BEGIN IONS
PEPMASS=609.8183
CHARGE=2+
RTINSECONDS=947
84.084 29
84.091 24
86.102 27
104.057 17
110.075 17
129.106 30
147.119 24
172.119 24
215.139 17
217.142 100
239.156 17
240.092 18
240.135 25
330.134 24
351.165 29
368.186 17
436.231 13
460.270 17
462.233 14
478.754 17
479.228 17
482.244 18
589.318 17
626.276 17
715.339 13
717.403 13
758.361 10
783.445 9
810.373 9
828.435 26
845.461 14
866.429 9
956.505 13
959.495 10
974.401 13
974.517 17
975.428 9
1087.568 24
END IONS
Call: MLEQKEEALK
Confidence: 99%
Molecular formula: C52H91N13O18S
Theoretical neutral mass: 1217.6326 Da
Share of listed intensity explained: 14%
Bonds covered: 4 of 9
Neutral mass: 1217.622 Da
Order taken from the database: M1-E3, E7-K10
Explained peaks:
460.270,y4
589.318,y5 +E
717.403,y6 +K
845.461,y7 +Q
828.435,y7-NH3
478.754,y8-H2O^2

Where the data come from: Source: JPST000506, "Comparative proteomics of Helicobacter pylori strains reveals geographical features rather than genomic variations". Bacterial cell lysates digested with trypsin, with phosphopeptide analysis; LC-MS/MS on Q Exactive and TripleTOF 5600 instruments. Recorded for this sample: organism: Helicobacter pylori. Enzymatic digestion was performed using trypsin.